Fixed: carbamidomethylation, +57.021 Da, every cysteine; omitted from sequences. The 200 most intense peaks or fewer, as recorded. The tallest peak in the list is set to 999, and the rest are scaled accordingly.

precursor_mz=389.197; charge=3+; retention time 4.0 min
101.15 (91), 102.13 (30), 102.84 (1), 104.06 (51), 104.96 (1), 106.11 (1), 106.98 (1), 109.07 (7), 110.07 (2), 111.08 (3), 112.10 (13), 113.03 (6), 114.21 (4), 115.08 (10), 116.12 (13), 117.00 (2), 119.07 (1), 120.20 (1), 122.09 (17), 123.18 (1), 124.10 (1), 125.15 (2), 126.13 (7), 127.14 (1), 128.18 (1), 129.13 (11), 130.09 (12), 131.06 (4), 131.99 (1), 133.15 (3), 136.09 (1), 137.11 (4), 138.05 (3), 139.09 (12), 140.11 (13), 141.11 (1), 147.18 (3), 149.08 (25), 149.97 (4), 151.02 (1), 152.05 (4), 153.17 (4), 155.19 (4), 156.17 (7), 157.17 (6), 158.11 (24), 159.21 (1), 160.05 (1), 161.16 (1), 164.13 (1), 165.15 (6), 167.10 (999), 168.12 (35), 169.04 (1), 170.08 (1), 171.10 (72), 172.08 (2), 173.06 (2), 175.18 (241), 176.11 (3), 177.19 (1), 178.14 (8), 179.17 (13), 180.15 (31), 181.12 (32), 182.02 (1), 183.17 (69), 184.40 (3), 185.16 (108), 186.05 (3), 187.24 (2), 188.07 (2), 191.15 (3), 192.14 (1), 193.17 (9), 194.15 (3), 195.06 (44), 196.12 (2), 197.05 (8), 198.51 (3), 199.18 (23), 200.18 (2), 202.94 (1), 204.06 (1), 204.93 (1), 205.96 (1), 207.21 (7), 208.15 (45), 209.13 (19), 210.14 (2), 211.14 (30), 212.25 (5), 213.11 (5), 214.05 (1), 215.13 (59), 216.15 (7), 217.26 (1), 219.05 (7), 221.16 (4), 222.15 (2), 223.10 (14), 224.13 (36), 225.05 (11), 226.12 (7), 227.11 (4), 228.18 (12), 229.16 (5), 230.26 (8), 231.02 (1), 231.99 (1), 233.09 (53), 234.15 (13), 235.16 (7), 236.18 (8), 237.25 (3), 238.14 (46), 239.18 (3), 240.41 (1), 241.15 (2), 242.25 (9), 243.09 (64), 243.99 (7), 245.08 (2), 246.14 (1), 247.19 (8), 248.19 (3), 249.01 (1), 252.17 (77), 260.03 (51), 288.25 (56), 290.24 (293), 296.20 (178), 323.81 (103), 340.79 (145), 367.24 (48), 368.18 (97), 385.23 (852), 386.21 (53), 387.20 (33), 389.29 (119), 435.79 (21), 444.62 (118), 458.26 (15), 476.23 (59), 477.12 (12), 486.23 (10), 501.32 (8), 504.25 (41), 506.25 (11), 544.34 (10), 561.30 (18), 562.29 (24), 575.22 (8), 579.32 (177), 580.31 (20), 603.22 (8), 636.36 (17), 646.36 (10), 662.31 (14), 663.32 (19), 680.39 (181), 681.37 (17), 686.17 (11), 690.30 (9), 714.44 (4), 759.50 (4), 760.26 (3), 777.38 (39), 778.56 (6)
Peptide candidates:
1. GLYVAAQGACR	0.90
Cleavages seen: 5 of 10
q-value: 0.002
Peaks accounted for:
175.18 → y(1)
296.20 → y(5)(2+)
367.24 → y(7)(2+)
171.10 → b(2)
504.25 → b(5)
158.11 → y(1)-17

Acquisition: Enzyme: trypsin. Recorded on Orbitrap Fusion Lumos. Expect fragment mass errors of up to 0.5 m/z.